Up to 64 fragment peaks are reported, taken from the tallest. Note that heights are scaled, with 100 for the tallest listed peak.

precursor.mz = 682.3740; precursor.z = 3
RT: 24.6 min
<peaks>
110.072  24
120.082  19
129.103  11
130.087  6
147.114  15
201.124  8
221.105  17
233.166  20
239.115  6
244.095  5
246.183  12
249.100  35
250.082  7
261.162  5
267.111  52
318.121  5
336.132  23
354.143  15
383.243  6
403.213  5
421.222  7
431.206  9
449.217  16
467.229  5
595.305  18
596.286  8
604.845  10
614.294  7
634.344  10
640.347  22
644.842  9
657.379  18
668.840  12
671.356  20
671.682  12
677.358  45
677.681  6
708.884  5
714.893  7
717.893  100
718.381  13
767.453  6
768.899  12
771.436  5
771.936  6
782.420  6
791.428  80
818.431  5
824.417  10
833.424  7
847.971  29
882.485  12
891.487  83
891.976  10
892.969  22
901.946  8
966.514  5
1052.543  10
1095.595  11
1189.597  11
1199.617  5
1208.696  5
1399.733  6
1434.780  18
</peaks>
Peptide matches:
1. LFDQLDPTEKAKDAALAAK - 0.90
Theoretical neutral mass: 2044.0841 Da | Mass error: +7.9 ppm | Matched intensity: 12% | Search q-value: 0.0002 | Measured neutral mass: 2044.100 Da | Order taken from the database: D3-Q4, P7-A18
Explained peaks: 120.082 is imm(F); 129.103 is y1-H2O; 130.087 is y1-NH3; 147.114 is y1; 201.124 is y2-NH3; 233.166 is a2; 261.162 is b2; 657.379 is y13++; 714.893 is y14++; 771.436 is y15++; 771.936 is y15++ isotope; 966.514 is y18++
Probable co-eluting peptide: EHSIFPEINVDRVEHVK, 3+, precursor 683.36. Ions: 246.183 is y2; 267.111 is b2; 354.143 is b3; 383.243 is y3; 467.229 is b4; 614.294 is b5; 767.453 is y6; 882.485 is y7; 1095.595 is y9; 1434.780 is y12

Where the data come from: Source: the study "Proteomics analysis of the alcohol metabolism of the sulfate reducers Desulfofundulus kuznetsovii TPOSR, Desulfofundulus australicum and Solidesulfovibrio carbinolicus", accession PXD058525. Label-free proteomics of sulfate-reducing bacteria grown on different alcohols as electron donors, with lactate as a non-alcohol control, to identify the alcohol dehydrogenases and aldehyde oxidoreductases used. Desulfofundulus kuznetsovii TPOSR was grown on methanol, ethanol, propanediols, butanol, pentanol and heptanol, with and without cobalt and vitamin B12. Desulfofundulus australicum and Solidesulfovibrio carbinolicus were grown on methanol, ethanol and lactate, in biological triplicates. Sample conditions: material: cells; genotype: wild type; treatment: electron donor: ethanol; dose: 20 mM; medium: sulfate basal medium with cobalt and vitamin B12; time: mid-exponential phase. The digesting enzyme was trypsin. Instrument and fragmentation method: Orbitrap Exploris 480, HCD.